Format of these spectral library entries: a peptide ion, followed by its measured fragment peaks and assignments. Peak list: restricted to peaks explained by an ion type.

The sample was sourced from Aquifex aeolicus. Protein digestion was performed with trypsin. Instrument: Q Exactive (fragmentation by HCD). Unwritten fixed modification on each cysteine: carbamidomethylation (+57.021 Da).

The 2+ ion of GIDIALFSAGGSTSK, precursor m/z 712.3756
157.133	4	internal IA-CO
171.113	23	b2
185.129	8	internal IA
201.123	23	internal ID-CO
229.118	12	internal ID
234.145	6	y2
235.107	8	internal FS
286.139	77	b3
298.211	3	internal IAL
300.155	16	internal DIA
335.192	10	y3
371.229	16	a4
399.223	13	b4
413.239	7	internal IDIA
422.223	8	y4
442.266	16	a5
452.250	5	b5-H2O
470.261	31	b5
479.246	10	y5
518.256	2	y6-H2O
536.267	34	y6
555.350	5	a6
583.344	5	b6
607.304	28	y7
676.323	5	y8-H2O
694.336	68	y8
703.372	4	parent-H2O^2
823.391	7	y9-H2O
841.404	100	y9
936.477	5	y10-H2O
954.488	75	y10
1007.518	6	y11-H2O
1025.525	79	y11
1138.612	10	y12
1253.636	17	y13
Confidence: 0.99

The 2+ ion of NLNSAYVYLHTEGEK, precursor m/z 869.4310
200.139	74	a2
202.083	22	internal NS
228.134	49	b2
445.193	100	y4-NH3
700.327	39	y6
813.412	56	y7
976.472	64	y8
1075.541	50	y9
1238.598	48	y10
1309.630	42	y11
1396.661	24	y12
1510.708	42	y13
Confidence: 0.90

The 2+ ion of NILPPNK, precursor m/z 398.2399
200.139	97	a2
228.134	28	b2
261.156	8	y2
358.208	21	y3
438.236	7	y4-NH3
455.261	100	y4
568.347	38	y5
Confidence: 0.98

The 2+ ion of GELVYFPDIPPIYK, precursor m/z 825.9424
159.076	4	a2
185.165	7	internal LV-CO
187.071	20	b2
213.087	4	internal PD
213.160	5	internal LV
235.144	4	internal VY-CO
243.134	3	internal EL
263.139	6	internal VY
272.159	6	a3
283.144	5	internal YF-CO
300.155	58	b3
308.196	6	internal IPP
310.175	5	y2
311.139	4	internal YF
326.170	4	internal PDI
371.229	9	a4
376.223	3	internal LVY
399.224	13	b4
471.259	5	internal PPIY
471.768	8	y8^2
520.317	7	y4
534.293	4	a5
562.288	4	b5
617.365	100	y5
633.360	5	internal PDIPPI
730.449	25	y6
845.477	4	y7
942.528	65	y8
1089.596	27	y9
1252.661	24	y10
1351.733	3	y11
Confidence: 0.99

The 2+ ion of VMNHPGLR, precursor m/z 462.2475
155.082	1	internal PG
175.119	10	y1
203.121	37	a2
224.114	7	internal NH-CO
231.116	11	b2
235.119	1	internal HP
246.090	3	internal MN
252.109	10	internal NH
290.172	13	y5^2
338.679	5	y6-NH3^2
345.160	4	b3
345.224	5	y3
347.194	16	y6^2
383.150	5	internal MNH
404.201	9	y7-NH3^2
412.714	24	y7^2
425.251	8	y4-NH3
442.277	100	y4
453.238	2	parent-H2O^2
453.736	10	parent-NH3^2
454.225	19	a4
465.193	1	b4-NH3
482.219	6	b4
579.337	23	y5
676.353	7	y6-NH3
693.380	62	y6
807.394	4	y7-NH3
824.421	16	y7
Confidence: 0.99